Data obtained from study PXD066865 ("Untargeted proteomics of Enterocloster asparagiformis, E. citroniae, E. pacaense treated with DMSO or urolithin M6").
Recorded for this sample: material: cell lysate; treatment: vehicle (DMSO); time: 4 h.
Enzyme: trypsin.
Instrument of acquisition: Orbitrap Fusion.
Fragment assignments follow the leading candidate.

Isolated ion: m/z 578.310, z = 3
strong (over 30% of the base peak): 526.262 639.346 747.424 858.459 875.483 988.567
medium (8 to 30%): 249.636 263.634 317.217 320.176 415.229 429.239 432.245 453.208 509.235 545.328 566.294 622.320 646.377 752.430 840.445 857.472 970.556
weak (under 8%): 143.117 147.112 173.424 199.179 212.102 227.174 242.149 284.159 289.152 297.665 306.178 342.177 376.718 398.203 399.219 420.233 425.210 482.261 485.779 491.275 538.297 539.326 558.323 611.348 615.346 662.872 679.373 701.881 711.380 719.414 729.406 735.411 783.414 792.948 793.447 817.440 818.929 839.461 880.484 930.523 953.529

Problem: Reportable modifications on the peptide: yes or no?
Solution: Yes, it has acetylation on the N-terminus and oxidation on M1.

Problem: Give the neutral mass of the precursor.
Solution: It comes to 1731.908 Da, via (m/z − 1.00728) × 3.

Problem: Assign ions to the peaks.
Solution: 147.112 -> y1 | 317.217 -> y3 | 432.245 -> y4 | 545.328 -> y5 | 646.377 -> y6 | 747.424 -> y7 | 875.483 -> y8 | 988.567 -> y9 | 857.472 -> y8-H2O | 858.459 -> y8-NH3 | 429.239 -> y8-H2O++ | 970.556 -> y9-H2O | 485.779 -> y9-H2O++ | 199.179 -> int. IL-CO | 227.174 -> int. IL | 242.149 -> int. QI

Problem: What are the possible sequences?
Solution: {"(ac)-M(ox)ISNQILQTTLDGLK": "99%"}

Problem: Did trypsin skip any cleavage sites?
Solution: There are none.

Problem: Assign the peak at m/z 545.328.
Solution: The annotation at m/z 545.328 is y5, which stands for the last 5 residues (LDGLK), charge 1+.

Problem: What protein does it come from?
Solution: Carbohydrate diacid regulator (ABID13_000391, A0A3E2V2S2, Enterocloster citroniae), residues 1 to 15; number of other genes with the same peptide: 2.